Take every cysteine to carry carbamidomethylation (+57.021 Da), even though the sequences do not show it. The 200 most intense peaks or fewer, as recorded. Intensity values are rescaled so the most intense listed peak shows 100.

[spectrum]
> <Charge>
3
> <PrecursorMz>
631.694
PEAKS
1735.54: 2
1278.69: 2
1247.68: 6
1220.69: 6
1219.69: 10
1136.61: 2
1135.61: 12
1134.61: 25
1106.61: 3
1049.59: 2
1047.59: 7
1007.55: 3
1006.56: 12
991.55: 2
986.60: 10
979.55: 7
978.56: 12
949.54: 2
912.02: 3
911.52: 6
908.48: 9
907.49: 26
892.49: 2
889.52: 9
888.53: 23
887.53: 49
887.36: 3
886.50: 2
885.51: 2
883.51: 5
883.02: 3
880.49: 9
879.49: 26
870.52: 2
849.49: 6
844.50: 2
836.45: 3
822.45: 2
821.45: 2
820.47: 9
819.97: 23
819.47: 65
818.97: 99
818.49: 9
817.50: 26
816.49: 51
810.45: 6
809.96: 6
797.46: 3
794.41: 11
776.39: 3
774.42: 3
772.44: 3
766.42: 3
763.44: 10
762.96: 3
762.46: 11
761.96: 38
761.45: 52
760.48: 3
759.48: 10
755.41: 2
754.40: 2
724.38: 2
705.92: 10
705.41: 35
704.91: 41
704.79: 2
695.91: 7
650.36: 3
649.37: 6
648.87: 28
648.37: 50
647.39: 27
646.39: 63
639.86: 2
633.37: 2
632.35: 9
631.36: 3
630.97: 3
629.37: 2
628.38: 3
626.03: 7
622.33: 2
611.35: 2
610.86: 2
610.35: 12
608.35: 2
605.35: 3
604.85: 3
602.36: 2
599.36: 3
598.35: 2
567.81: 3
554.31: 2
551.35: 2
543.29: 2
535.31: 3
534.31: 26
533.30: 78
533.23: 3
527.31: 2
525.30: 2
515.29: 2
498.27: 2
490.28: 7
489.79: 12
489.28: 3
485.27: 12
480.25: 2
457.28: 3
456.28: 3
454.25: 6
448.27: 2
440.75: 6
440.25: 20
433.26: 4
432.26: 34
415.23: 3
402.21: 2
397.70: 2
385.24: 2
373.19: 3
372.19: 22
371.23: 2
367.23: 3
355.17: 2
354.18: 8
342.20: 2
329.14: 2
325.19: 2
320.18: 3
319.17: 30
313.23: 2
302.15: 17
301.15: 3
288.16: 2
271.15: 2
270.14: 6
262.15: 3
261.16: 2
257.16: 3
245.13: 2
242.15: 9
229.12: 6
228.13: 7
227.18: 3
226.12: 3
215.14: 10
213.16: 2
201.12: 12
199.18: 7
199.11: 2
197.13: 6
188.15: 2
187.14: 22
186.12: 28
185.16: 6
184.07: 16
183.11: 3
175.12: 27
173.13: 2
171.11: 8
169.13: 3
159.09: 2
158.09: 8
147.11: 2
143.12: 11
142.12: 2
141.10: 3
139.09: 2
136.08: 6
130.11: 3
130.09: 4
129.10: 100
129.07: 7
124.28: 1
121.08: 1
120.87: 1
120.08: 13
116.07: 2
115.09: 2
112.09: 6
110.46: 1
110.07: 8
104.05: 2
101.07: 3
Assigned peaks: -
Suggested sequence: no confident match
Observed mass: 1892.060 Da

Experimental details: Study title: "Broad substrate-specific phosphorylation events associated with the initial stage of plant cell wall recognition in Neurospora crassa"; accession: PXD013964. The biological source of the sample is Neurospora crassa. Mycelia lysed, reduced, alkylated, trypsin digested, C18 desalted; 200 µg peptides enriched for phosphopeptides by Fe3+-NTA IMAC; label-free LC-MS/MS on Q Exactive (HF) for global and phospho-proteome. Sample conditions: strain: FGSC 2489; genotype: wild type; medium: Vogel's salts, pre-grown on 2% sucrose; treatment: D-galacturonic acid + L-rhamnose; dose: 1 mM each; time: 2 minute. Enzyme used for proteolysis: trypsin.